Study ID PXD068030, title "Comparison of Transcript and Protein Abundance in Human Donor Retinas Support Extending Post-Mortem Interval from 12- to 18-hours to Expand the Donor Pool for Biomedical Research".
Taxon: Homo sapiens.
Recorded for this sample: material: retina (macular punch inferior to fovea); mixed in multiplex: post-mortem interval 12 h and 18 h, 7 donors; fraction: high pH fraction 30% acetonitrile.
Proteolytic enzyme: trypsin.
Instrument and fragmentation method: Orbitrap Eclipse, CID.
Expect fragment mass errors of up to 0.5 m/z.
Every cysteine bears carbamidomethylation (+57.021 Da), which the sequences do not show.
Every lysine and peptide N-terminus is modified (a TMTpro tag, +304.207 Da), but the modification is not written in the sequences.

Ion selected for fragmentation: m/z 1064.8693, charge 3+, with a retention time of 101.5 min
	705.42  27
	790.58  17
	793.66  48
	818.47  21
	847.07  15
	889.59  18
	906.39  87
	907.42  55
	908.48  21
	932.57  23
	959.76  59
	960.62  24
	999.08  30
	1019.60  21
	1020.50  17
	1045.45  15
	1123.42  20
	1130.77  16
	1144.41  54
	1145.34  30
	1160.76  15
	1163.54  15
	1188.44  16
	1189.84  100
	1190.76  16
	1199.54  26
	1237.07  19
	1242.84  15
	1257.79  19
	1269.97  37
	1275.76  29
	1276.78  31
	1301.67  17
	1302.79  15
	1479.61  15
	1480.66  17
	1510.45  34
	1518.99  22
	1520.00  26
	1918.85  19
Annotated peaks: 906.39: y7; 1479.61: y11; 959.76: y15^2; 1188.44: y20^2; 705.42: b4; 818.47: b5 +L; 889.59: b6 +A; 1275.76: b10; 1144.41: b18^2; 1257.79: b10-H2O; 907.42: y7 iso1; 1480.66: y11 iso1
Best match: GIMVLAGDTLPIEVYCHLPVMCEDR
Assignment confidence: 90%
Modifications: only the fixed ones
Calculated mass: 3191.5812 Da
Backbone bonds with an ion: 6 of 24
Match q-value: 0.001
Precursor neutral mass: 3191.586 Da